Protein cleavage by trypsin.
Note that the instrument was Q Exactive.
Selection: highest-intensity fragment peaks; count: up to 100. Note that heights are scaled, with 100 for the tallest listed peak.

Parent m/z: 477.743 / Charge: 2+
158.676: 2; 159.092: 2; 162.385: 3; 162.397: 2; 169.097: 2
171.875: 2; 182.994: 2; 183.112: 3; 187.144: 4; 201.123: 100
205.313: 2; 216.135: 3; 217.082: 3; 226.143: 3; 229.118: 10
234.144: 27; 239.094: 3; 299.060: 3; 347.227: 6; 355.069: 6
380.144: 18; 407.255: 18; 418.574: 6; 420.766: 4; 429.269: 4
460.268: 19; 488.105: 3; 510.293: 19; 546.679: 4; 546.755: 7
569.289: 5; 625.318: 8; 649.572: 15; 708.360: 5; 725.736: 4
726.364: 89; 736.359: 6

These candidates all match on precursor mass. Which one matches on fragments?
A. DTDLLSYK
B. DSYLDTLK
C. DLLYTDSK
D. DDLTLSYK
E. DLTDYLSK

It's E: DLTDYLSK. A count of matched b and y ions gives 2 for A, 0 for B, 3 for C, 1 for D and 6 for E.

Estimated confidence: almost certain
Annotation: 201.123 a2+, 216.135 y2-H2O+, 217.082 internal TD, 229.118 b2+, 234.144 y2+, 347.227 y3+, 380.144 internal TDY, 510.293 y4+, 625.318 y5+, 708.360 y6-H2O+, 726.364 y6+